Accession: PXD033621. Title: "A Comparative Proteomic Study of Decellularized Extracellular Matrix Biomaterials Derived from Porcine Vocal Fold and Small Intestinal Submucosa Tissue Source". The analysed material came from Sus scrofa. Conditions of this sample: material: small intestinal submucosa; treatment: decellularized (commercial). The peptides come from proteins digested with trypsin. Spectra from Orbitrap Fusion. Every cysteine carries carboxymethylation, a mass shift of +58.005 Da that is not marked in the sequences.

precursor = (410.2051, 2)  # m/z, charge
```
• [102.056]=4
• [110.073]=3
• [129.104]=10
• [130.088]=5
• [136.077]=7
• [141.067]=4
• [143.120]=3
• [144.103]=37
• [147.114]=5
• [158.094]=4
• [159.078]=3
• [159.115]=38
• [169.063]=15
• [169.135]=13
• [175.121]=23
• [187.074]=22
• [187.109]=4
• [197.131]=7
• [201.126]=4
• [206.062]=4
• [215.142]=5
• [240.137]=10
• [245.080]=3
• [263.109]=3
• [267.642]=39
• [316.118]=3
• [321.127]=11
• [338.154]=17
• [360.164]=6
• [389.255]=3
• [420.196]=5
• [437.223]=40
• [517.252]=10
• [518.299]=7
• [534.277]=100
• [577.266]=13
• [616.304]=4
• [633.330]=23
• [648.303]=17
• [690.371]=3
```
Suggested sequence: EGVPVM(diox)R
Confidence in the match: fairly high, 90%
Mods: dioxidation on M6
Mass error: +0.0 ppm
Matched intensity: 61%
Cleavages seen: 6 of 6
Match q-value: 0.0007
Precursor neutral mass: 818.396 Da
Identified fragments: 175.121 is y1, 338.154 is y2, 437.223 is y3, 534.277 is y4, 267.642 is y4++, 690.371 is y6, 187.074 is b2, 158.094 is y1-NH3, 321.127 is y2-NH3, 420.196 is y3-NH3, 517.252 is y4-NH3, 169.063 is b2-H2O, 102.056 is a1, 159.078 is a2, 169.135 is int. VP-CO, 197.131 is int. VP, 263.109 is int. VM(diox), 360.164 is int. PVM(diox)